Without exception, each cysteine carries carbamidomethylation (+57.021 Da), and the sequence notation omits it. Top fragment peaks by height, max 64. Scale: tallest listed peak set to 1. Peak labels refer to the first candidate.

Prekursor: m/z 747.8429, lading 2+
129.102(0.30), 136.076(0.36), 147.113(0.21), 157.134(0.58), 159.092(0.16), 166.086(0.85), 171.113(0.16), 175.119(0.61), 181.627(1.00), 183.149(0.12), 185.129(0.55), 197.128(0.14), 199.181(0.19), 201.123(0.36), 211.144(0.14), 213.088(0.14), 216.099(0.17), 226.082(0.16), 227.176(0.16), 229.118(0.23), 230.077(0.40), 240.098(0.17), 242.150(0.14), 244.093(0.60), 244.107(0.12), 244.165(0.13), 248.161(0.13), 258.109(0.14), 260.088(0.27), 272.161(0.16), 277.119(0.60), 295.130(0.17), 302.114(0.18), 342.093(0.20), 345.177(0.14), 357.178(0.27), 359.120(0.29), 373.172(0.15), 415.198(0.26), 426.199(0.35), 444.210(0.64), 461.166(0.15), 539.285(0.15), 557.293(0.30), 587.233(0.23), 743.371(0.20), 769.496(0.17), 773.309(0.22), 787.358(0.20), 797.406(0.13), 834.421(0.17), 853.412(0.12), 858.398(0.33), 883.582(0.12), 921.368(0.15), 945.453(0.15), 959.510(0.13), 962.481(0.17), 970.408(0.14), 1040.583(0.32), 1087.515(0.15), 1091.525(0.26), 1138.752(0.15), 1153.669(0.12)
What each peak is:
166.086 → y1 +F
295.130 → y2 +E
185.129 → b2 +AL
272.161 → b3 +S
444.210 → b5 +GD
557.293 → b6 +I
743.371 → b7 +W
858.398 → b8 +D
277.119 → y2-H2O
921.368 → y7-NH3
426.199 → b5-H2O
539.285 → b6-H2O
157.134 → a2
244.165 → a3
260.088 → internal SGD
359.120 → internal DNE
373.172 → internal LSGD
415.198 → internal DIW
159.092 → imm. W
Proposed sequence: ALSGDIWDIDNEF
Conf.: near certain
Mods: none
Elemental formula: C67H95N15O24
Theoretical neutral mass: 1493.6674 Da
Mass error: +2.5 ppm
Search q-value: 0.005
Neutral mass: 1493.671 Da
Specificity: one end was not made by the enzyme

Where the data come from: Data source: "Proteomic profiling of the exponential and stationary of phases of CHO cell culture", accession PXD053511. Sample organism: Cricetulus griseus. Cells treated briefly with cycloheximide, pelleted, RIPA lysis with sonication, semi-automated SP3 tryptic digestion; nano-LC C18 (50 cm PepMap) 140 min gradient, Orbitrap Eclipse positive-mode DDA with HCD, Orbitrap MS2. Conditions of this sample: strain: CHO-K1GS (non-antibody producing); material: cell pellet; medium: CD FortiCHO with 4 mM L-glutamine; treatment: cycloheximide before harvest; dose: 100 µg/ml for 5 min; time: 96 h (exponential phase). Peptides were produced with trypsin as the protease. Precursors were fragmented using HCD; instrument: Orbitrap Eclipse.